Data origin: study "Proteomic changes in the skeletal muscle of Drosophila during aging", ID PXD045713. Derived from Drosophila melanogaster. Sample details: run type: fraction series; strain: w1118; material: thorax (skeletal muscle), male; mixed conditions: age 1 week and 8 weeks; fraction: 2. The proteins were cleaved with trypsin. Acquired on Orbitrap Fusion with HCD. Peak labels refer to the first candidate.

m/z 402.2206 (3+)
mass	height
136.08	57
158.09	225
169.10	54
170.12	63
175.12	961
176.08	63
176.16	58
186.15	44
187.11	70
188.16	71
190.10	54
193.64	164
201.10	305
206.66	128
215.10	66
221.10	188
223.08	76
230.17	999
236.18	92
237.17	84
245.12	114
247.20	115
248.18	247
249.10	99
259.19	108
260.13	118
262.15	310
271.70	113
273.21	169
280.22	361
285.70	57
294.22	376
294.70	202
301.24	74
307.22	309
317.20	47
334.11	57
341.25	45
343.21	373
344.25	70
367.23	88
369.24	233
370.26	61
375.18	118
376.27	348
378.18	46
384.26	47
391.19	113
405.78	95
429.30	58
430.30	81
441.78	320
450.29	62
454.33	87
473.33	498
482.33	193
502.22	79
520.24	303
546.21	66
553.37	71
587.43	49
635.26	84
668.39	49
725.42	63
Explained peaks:
ion	m/z
y_1	175.12
y_2	262.15
y_3	391.19
y_4	520.24
y_5	635.26
b_1++	193.64
b_3++	285.70
b_4++	343.21
y_1-NH3	158.09
y_2-NH3	245.12
y_4-H2O	502.22
b_2-NH3	482.33
b_3-NH3	553.37
b_4-NH3	668.39
tag ion	230.17
ID: [+229.1629]-RLADEESR [very strong, 99%]
Molecular formula: C46[13C]4H86N15[15N]O18
Monoisotopic mass: 1203.6411 Da
Precursor mass error: -0.9 ppm
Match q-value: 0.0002
Measured neutral mass: 1203.640 Da
Residues whose order the peaks leave open: L2-A3